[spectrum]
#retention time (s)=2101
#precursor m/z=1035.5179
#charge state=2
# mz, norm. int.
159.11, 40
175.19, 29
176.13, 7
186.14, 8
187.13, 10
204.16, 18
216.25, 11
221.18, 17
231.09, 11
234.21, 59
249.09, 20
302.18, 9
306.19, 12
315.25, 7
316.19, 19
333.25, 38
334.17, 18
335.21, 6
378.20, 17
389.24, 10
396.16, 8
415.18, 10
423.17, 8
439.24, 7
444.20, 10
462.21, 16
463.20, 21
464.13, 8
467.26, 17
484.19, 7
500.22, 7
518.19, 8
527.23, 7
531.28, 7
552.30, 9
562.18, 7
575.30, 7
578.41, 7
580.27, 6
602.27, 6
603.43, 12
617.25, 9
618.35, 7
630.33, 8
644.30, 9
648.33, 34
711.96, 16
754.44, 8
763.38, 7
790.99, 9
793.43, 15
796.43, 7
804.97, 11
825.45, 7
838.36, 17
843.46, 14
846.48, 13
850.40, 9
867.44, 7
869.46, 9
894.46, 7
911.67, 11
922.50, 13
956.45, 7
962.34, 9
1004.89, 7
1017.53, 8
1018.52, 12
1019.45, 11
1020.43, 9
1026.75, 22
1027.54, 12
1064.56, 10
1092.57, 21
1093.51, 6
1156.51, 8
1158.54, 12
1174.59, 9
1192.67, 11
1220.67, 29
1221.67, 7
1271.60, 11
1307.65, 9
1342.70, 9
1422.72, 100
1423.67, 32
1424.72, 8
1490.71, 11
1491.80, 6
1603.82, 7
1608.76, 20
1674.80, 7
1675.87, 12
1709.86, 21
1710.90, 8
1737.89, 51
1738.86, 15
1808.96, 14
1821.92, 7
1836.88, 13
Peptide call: FTFALGREGLQSDWEVSK - firm
Mods: none
Elemental formula: C94H140N24O29
Calculated mass: 2069.0218 Da
Precursor mass error: -0.3 ppm
Intensity explained: 63%
Backbone bonds with an ion: 13 of 17
Protein: Cadherin-17 (Cdh17, Q9R100)
Location: 702-719
Organism: Mus musculus
Peak assignments:
  159.11 imm W
  216.25 y2-H2O
  221.18 a2
  231.09 b2-H2O
  234.21 y2
  249.09 b2
  315.25 y3-H2O
  316.19 y3-NH3
  333.25 y3
  378.20 b3-H2O
  396.16 b3
  439.24 a4
  444.20 y4-H2O
  462.21 y4
  467.26 b4
  552.30 a5
  562.18 b5-H2O
  580.27 b5
  648.33 y5
  711.96 b13++
  763.38 y6
  793.43 b7
  804.97 b14++
  850.40 y7
  869.46 b15++
  894.46 a8
  911.67 y16++
  922.50 b8
  1026.75 precursor-H2O++
  1064.56 a10
  1092.57 b10
  1093.51 b10 isotope
  1192.67 a11
  1220.67 b11
  1221.67 b11 isotope
  1307.65 b12
  1422.72 b13
  1423.67 b13 isotope
  1490.71 y13
  1491.80 y13 isotope
  1603.82 y14
  1608.76 b14
  1674.80 y15
  1709.86 a15
  1737.89 b15
  1738.86 b15 isotope
  1808.96 a16
  1821.92 y16
  1836.88 b16

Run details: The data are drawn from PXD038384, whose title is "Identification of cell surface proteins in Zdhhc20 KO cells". The sample was obtained from Mus musculus. Cleaved with trypsin. These are HCD spectra acquired on Orbitrap Fusion Lumos. Low-resolution MS/MS; allow 0.5 m/z on fragment masses.